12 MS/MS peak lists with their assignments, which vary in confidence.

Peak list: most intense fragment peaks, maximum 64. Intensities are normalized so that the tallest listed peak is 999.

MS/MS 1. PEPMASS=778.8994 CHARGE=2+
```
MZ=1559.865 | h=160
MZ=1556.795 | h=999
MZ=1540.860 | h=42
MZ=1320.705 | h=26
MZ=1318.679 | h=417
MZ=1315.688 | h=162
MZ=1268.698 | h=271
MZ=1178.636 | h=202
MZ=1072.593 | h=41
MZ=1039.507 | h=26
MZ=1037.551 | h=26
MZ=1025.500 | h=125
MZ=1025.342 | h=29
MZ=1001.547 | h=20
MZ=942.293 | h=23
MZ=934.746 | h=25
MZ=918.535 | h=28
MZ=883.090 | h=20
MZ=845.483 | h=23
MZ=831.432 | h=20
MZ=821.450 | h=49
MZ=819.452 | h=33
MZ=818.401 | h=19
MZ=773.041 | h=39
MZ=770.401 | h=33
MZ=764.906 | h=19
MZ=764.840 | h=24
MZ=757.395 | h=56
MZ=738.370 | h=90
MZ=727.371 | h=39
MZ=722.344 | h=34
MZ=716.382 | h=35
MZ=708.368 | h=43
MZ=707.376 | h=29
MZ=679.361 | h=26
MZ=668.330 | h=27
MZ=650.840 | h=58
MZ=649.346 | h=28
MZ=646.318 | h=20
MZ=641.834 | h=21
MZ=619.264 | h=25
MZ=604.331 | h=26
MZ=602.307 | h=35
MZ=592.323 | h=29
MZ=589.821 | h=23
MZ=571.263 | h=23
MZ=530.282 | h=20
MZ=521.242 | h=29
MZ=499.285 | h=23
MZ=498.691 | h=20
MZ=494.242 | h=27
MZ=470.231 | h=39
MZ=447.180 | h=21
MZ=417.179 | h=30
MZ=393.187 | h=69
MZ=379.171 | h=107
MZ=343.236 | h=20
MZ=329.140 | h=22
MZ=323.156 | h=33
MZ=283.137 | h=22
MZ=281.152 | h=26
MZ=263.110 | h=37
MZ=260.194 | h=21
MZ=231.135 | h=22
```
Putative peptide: no peptide assigned

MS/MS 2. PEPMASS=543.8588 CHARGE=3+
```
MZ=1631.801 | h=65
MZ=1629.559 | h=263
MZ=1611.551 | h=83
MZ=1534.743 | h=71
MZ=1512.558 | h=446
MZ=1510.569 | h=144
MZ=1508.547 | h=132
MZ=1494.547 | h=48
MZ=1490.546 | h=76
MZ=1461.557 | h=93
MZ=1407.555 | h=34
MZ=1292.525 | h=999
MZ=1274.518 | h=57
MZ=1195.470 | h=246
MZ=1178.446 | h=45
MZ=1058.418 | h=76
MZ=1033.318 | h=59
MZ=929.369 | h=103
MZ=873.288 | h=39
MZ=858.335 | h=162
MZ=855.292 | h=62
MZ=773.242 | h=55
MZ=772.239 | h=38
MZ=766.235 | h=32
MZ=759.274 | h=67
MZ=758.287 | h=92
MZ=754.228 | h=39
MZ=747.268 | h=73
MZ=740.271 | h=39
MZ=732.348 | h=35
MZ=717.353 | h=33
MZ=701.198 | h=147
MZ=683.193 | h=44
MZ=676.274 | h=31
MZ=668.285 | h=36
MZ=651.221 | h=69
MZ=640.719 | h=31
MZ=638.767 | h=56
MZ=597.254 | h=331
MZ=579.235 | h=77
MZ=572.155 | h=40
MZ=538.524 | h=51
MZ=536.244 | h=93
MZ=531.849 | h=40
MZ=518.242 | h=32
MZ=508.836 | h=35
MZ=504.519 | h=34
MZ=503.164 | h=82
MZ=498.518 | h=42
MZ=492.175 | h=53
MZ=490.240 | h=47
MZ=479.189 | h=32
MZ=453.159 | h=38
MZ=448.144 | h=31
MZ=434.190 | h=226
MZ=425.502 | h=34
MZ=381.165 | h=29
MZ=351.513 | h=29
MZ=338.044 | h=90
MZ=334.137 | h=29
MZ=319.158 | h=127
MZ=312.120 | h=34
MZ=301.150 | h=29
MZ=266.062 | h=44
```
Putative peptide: C[Cysteinyl]DPHEATC[Carbamidomethyl]YDDGK
Conf.: good
Calculated mass: 1628.5541 Da
Cleavages seen: 10 of 12
Protein: Fibronectin (FN1, P02751)
Position in protein: 2379-2391
Ions assigned: 319.158: y3; 434.190: y4; 597.254: y5; 858.335: y7; 929.369: y8; 1058.418: y9; 1195.470: y10; 1292.525: y11; 1407.555: y12; 338.044: b2; 572.155: b4; 701.198: b5; 772.239: b6; 873.288: b7; 1033.318: b8; 301.150: y3-H2O; 579.235: y5-H2O; 1178.446: y10-NH3; 1274.518: y11-H2O; 683.193: b5-H2O; 754.228: b6-H2O; 855.292: b7-H2O; 1629.559: precursor; 479.189: int(DPHE); 536.244: int(PHEAT)

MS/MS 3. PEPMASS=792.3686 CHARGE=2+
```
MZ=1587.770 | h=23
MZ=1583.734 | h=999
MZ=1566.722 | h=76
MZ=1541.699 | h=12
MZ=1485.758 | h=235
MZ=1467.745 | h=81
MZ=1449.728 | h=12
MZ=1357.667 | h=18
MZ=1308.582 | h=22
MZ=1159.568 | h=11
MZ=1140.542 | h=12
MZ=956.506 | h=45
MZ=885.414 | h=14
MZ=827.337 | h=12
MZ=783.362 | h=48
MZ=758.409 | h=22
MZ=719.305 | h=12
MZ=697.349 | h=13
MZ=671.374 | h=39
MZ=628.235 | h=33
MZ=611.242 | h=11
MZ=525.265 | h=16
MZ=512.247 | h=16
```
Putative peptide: KSSTGS[Phospho]PTSPLNAEK
Conf.: tentative
Close rivals: KSS[Phospho]TGSPTSPLNAEK - speculative; KS[Phospho]STGSPTSPLNAEK - speculative; KSST[Phospho]GSPTSPLNAEK - speculative
The site of the modification is ambiguous.
Protein: Myosin light chain kinase, smooth muscle (MYLK, Q15746)
Position in protein: 1771-1785
Ions assigned, assuming the first: 671.374: y6; 758.409: y7; 956.506: y9; 628.235: b6; 1308.582: b13; 1357.667: y14-H3PO4; 783.362: precursor-H2O^2; 1583.734: precursor

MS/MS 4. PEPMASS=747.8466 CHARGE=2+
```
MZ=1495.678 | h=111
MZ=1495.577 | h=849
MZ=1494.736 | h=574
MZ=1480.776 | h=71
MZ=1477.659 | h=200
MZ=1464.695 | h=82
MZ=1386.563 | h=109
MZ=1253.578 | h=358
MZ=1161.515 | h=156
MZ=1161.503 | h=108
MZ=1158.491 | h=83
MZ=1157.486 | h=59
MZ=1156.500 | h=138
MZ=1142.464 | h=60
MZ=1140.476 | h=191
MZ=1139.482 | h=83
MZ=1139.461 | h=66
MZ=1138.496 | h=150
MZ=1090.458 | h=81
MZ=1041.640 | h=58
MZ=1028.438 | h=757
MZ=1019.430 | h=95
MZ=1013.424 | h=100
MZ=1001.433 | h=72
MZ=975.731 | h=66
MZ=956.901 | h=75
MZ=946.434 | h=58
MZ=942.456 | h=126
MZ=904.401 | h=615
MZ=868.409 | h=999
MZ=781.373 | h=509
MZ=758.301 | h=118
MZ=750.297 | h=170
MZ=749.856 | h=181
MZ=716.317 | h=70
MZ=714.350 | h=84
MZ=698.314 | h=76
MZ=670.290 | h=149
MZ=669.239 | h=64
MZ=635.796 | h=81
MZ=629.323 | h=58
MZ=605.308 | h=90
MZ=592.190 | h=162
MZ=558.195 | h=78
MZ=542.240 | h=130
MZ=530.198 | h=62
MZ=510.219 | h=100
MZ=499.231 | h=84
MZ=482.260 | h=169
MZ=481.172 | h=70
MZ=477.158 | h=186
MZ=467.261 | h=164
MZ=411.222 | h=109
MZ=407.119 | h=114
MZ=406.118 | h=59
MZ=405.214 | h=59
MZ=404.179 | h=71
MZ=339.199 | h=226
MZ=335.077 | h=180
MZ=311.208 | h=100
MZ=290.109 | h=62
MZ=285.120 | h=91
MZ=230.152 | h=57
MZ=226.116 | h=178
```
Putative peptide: [Delta:H(2)C(2)]-AGALQC[Carbamidomethyl]SPSDAYTK
Conf.: good
Calculated mass: 1493.6820 Da
Cleavages seen: 7 of 13
Protein: Talin-1 (TLN1, Q9Y490)
Position in protein: 1934-1947
Ions assigned: 411.222: y3; 482.260: y4; 781.373: y7; 868.409: y8; 1028.438: y9; 1156.500: y10; 226.116: b3; 339.199: b4; 467.261: b5; 1013.424: b10; 230.152: y2-H2O; 1138.496: y10-H2O; 1139.461: y10-NH3; 311.208: a4

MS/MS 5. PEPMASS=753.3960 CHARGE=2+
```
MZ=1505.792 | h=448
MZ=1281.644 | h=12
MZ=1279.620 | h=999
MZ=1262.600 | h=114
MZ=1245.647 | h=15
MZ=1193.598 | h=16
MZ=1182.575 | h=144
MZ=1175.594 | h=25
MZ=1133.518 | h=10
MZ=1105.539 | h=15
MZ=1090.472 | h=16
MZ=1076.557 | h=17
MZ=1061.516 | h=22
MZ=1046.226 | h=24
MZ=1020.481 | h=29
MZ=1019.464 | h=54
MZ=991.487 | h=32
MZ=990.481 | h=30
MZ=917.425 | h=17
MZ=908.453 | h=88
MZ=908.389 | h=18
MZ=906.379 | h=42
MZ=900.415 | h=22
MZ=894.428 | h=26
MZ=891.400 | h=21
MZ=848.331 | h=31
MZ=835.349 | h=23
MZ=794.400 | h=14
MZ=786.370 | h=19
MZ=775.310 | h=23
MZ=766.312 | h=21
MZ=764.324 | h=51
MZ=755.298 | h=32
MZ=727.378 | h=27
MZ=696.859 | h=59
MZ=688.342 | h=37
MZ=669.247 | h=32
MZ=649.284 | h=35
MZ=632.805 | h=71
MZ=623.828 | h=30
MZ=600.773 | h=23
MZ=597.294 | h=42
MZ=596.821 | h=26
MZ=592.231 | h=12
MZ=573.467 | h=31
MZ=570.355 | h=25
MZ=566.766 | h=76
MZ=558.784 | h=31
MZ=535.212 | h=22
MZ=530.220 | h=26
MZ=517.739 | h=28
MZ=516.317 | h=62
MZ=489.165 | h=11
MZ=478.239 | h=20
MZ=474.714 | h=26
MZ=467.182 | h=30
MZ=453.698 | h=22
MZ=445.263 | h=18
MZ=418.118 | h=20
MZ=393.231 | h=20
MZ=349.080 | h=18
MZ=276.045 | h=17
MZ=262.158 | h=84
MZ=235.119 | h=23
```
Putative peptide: IIPHHNYN[Deamidated]AAINK
Conf.: good
Calculated mass: 1504.7787 Da
Cleavages seen: 8 of 12
Protein: Coagulation factor IX (F9, P00740)
Position in protein: 299-311
Ions assigned: 516.317: y5; 794.400: y7; 908.453: y8; 1182.575: y10; 1279.620: y11; 696.859: y12^2; 990.481: b8; 1061.516: b9; 1245.647: b11; 1262.600: y11-NH3; 688.342: y12-NH3^2; 1505.792: precursor; 235.119: int(PH); 649.284: int(PHHNY); 991.487: b8+i

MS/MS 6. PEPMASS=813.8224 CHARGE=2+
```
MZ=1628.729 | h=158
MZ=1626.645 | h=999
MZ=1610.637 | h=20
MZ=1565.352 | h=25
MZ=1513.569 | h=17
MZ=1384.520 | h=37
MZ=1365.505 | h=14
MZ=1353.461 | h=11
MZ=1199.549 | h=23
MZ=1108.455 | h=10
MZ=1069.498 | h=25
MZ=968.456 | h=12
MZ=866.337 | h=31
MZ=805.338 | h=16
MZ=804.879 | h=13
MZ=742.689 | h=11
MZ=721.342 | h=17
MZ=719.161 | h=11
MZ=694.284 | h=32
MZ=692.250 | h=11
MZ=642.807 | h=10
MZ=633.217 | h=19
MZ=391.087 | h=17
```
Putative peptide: IEC[Carbamidomethyl]DDKGDGSC[Carbamidomethyl]DVR[Deamidated]
Conf.: speculative
Ions assigned: 694.284: y6; 866.337: y8; 1384.520: y12; 1513.569: y13; 633.217: b5; 1626.645: precursor

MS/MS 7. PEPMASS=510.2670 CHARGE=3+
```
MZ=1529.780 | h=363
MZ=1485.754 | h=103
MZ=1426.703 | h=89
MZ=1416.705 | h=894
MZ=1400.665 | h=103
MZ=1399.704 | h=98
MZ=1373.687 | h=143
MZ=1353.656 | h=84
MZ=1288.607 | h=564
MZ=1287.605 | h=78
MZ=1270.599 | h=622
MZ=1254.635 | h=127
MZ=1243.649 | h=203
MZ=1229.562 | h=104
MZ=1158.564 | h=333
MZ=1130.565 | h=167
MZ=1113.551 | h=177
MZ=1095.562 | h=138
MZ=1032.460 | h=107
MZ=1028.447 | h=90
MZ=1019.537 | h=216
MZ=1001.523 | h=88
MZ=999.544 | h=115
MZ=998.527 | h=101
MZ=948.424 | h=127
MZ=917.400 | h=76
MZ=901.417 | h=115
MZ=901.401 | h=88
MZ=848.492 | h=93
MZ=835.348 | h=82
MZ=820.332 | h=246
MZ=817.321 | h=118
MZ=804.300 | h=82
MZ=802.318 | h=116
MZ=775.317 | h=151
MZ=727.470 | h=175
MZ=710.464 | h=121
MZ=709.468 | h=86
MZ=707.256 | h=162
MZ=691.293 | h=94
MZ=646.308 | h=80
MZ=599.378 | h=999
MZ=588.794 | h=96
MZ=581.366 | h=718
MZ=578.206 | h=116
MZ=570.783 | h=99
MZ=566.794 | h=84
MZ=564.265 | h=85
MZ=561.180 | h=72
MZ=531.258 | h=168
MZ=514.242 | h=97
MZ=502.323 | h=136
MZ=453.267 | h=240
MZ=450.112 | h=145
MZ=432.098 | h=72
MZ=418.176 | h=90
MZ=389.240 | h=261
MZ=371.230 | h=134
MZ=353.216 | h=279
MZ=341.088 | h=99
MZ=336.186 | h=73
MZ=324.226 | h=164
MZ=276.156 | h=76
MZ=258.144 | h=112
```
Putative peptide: LKEC[Carbamidomethyl]C[Carbamidomethyl]E[Dehydrated]KPLLEK
Conf.: good
Calculated mass: 1527.7789 Da
Cleavages seen: 9 of 11
Protein: Albumin (ALB, P02768)
Position in protein: 299-310
Ions assigned: 276.156: y2; 389.240: y3; 502.323: y4; 599.378: y5; 727.470: y6; 998.527: y8; 1158.564: y9; 1287.605: y10; 371.230: b3; 531.258: b4; 691.293: b5; 802.318: b6; 514.242: b8^2; 570.783: b9^2; 258.144: y2-H2O; 581.366: y5-H2O; 709.468: y6-H2O; 1270.599: y10-NH3; 353.216: b3-H2O; 324.226: int(PLL); 418.176: int(KEC[Carbamidomethyl]); 432.098: int(C[Carbamidomethyl]C[Carbamidomethyl]E[Dehydrated]); 450.112: int(EC[Carbamidomethyl]C[Carbamidomethyl]); 578.206: int(KEC[Carbamidomethyl]C[Carbamidomethyl])

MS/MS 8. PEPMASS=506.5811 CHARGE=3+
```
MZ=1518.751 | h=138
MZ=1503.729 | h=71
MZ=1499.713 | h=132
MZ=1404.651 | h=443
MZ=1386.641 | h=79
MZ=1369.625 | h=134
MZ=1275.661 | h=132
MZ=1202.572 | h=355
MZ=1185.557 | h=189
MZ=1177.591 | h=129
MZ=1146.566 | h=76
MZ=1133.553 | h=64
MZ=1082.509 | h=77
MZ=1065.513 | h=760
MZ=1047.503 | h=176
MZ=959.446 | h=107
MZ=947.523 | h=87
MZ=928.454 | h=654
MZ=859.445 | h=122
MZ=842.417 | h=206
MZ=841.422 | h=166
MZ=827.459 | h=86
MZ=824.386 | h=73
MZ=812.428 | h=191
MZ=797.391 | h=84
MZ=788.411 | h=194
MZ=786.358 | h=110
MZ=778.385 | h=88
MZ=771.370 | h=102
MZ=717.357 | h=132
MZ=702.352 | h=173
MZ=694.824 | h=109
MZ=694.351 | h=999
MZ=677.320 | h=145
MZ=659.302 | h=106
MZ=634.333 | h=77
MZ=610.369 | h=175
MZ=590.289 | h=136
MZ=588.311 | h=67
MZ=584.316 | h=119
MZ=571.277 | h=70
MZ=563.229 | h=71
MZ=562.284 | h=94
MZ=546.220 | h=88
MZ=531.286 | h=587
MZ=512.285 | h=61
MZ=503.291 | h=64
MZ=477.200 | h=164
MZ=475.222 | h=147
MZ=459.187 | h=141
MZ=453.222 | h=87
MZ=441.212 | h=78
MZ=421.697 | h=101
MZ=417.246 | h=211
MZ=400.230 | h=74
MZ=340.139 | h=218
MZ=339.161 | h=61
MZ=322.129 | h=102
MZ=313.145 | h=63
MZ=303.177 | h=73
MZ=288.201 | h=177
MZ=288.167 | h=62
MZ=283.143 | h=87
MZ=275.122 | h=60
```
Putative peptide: IW[Oxidation]HHSFYNELR
Conf.: tentative
Close rivals: IWH[Oxidation]HSFYNELR - speculative
The site of the modification is ambiguous.
Ions assigned, assuming the first: 288.201: y2; 417.246: y3; 531.286: y4; 694.351: y5; 841.422: y6; 928.454: y7; 1065.513: y8; 1202.572: y9; 1404.651: y10; 453.222: b3; 590.289: b4; 677.320: b5; 339.161: b5^2; 824.386: b6; 1047.503: y8-H2O; 1185.557: y9-NH3; 1386.641: y10-H2O; 659.302: b5-H2O; 288.167: a2; 340.139: int(W[Oxidation]H); 477.200: int(W[Oxidation]HH)

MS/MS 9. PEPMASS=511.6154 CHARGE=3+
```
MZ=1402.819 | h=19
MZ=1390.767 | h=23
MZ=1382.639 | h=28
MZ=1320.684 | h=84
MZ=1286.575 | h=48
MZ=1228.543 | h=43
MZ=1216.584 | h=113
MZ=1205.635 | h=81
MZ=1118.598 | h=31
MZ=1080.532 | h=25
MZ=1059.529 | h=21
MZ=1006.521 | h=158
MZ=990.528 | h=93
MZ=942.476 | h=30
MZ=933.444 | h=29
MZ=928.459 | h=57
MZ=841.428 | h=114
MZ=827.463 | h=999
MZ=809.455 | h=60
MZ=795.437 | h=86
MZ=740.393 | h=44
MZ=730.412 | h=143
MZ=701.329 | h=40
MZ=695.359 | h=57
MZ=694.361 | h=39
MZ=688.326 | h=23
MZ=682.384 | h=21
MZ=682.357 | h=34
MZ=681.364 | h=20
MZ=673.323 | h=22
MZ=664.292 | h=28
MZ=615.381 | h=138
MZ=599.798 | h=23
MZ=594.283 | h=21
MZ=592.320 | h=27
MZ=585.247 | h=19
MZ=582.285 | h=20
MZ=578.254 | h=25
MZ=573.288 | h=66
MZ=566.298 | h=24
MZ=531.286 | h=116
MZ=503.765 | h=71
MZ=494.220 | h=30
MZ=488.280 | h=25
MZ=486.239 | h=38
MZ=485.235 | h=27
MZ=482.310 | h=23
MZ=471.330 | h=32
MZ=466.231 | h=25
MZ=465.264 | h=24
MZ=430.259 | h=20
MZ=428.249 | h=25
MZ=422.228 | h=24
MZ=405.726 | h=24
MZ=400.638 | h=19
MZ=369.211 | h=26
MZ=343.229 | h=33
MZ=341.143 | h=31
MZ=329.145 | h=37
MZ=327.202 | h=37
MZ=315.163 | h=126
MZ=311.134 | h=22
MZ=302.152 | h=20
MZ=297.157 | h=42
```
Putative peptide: no peptide assigned

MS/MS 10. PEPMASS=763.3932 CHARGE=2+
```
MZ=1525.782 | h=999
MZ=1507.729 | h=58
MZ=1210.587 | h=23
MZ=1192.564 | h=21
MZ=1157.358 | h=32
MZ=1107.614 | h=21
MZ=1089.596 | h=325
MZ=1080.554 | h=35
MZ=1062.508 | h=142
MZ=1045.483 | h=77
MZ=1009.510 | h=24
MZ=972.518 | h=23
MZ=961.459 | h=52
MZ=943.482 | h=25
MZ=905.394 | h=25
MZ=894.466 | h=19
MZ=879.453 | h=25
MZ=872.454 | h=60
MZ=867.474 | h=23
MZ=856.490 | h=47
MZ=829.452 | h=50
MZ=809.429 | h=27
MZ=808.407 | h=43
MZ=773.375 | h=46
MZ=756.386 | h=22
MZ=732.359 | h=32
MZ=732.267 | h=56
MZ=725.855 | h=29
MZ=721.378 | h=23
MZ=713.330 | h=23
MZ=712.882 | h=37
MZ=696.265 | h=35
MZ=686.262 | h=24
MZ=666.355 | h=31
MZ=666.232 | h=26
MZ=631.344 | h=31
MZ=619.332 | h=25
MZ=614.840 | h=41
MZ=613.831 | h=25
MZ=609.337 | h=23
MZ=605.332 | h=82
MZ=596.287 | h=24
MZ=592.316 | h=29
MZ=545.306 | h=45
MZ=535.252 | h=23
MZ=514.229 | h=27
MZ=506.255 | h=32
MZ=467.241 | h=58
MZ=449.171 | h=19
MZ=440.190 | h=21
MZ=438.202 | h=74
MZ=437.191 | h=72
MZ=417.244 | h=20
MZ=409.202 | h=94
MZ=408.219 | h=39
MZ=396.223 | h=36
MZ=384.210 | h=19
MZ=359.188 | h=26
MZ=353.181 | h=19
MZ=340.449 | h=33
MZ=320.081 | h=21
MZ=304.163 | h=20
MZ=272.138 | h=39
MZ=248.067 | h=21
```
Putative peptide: [Delta:H(2)C(2)]-C[Carbamidomethyl]LHPLANETFVAK
Conf.: good
Calculated mass: 1524.7759 Da
Cleavages seen: 6 of 12
Protein: Four and a half LIM domains protein 1 (FHL1, Q13642)
Position in protein: 71-83
Ions assigned: 808.407: y7; 879.453: y8; 1089.596: y10; 545.306: y10^2; 613.831: y11^2; 437.191: b3; 961.459: b8; 1062.508: b9; 1045.483: b9-NH3; 1192.564: b10-NH3; 596.287: b10-H2O^2; 272.138: a2; 409.202: a3; 1525.782: precursor; 396.223: int(PLAN)

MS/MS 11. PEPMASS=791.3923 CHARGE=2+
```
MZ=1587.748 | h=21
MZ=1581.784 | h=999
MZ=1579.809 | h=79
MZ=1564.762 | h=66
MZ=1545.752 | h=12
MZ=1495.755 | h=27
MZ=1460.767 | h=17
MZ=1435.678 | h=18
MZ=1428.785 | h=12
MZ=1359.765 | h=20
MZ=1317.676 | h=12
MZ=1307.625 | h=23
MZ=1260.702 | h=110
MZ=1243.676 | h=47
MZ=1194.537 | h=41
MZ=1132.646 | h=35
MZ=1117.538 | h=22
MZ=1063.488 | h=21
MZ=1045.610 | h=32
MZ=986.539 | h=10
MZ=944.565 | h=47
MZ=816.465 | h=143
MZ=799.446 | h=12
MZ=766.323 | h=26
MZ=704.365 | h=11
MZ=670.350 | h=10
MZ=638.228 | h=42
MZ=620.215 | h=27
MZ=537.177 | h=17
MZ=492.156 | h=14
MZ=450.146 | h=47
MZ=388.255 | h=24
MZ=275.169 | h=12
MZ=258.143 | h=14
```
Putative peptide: C[Cysteinyl]VQSTKPSLMIQK
Conf.: good
Calculated mass: 1580.7725 Da
Cleavages seen: 10 of 12
Protein: Apolipoprotein B-100 (APOB, P04114)
Position in protein: 513-525
Ions assigned: 275.169: y2; 388.255: y3; 816.465: y7; 944.565: y8; 1045.610: y9; 1132.646: y10; 1260.702: y11; 1359.765: y12; 450.146: b3; 537.177: b4; 638.228: b5; 766.323: b6; 1063.488: b9; 1194.537: b10; 1307.625: b11; 1435.678: b12; 258.143: y2-NH3; 799.446: y7-NH3; 1243.676: y11-NH3; 620.215: b5-H2O; 1581.784: precursor

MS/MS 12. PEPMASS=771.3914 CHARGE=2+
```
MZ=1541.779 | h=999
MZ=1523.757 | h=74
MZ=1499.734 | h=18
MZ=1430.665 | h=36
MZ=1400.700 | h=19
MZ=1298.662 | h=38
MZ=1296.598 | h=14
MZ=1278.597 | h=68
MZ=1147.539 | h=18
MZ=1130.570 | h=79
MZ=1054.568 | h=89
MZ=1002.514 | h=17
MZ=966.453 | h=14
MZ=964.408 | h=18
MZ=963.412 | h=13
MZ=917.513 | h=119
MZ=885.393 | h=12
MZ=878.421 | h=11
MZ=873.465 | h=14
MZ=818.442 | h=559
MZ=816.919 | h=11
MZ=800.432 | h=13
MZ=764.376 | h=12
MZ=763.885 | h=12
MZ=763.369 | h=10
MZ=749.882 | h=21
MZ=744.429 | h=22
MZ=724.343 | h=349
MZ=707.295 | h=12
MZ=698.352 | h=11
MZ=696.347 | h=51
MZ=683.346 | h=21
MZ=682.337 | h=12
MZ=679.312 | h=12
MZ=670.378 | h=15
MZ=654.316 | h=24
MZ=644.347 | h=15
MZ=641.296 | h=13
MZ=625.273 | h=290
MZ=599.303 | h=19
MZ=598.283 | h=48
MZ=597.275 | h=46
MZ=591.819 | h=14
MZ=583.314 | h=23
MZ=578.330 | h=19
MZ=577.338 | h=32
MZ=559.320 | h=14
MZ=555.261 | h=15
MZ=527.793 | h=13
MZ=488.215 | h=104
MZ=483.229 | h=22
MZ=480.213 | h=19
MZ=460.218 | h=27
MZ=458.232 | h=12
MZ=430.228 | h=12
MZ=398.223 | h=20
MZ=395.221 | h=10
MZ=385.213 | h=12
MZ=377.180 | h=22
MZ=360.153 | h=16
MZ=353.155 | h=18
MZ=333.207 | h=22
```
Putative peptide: [Delta:H(2)C(2)]-FADQHVPGSPFSVK
Conf.: good
Calculated mass: 1540.7674 Da
Cleavages seen: 7 of 13
Protein: Filamin-A (FLNA, P21333)
Position in protein: 2120-2133
Ions assigned: 577.338: y5; 818.442: y8; 917.513: y9; 1054.568: y10; 527.793: y10^2; 591.819: y11^2; 360.153: b3; 488.215: b4; 625.273: b5; 724.343: b6; 878.421: b8; 483.229: b9^2; 1296.598: b12; 559.320: y5-H2O; 800.432: y8-H2O; 1278.597: b12-H2O; 460.218: a4; 597.275: a5; 696.347: a6; 1541.779: precursor

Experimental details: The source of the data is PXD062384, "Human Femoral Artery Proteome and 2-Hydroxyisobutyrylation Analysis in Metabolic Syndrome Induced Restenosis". organism=Homo sapiens. Proteins were proteolysed with trypsin. Run on timsTOF Pro. Where isotope peaks gave a fragment's charge, it was converted to its singly charged m/z.